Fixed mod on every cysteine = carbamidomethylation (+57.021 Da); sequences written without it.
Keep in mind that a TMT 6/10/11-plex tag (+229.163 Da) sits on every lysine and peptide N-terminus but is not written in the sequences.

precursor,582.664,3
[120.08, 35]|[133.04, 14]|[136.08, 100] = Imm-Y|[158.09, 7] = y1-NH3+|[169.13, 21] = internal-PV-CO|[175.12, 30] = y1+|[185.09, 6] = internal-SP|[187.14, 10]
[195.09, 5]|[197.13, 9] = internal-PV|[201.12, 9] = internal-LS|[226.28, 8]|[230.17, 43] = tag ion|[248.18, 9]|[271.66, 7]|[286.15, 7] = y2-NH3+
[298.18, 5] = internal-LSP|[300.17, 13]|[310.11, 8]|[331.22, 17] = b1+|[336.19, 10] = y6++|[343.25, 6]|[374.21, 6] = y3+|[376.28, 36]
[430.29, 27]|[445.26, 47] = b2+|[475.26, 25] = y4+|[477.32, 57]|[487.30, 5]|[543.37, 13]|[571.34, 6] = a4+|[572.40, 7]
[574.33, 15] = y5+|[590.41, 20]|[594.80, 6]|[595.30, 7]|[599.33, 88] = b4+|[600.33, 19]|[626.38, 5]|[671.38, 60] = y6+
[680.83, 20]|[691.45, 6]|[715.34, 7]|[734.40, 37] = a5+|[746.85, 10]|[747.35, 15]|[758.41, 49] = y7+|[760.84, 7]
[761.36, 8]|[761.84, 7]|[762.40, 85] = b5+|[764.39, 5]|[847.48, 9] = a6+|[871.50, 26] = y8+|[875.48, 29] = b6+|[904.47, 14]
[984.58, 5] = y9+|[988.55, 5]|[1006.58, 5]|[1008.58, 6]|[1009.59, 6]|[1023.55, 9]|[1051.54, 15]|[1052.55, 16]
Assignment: TNPGYLLSPVTAQR (near certain)
Share of listed intensity explained: 61%
Cleavages seen: 11 of 13
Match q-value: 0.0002
Precursor neutral mass: 1744.970 Da

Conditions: Sample: Homo sapiens. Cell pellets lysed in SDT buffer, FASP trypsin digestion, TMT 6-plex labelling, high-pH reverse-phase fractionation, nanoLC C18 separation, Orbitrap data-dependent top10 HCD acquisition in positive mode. Sample conditions: strain: SaOS-2; material: osteosarcoma cells; tmt mix: MST4 overexpression and empty vector control, three replicates each. Proteins were digested with trypsin. Measured on Orbitrap Fusion (HCD).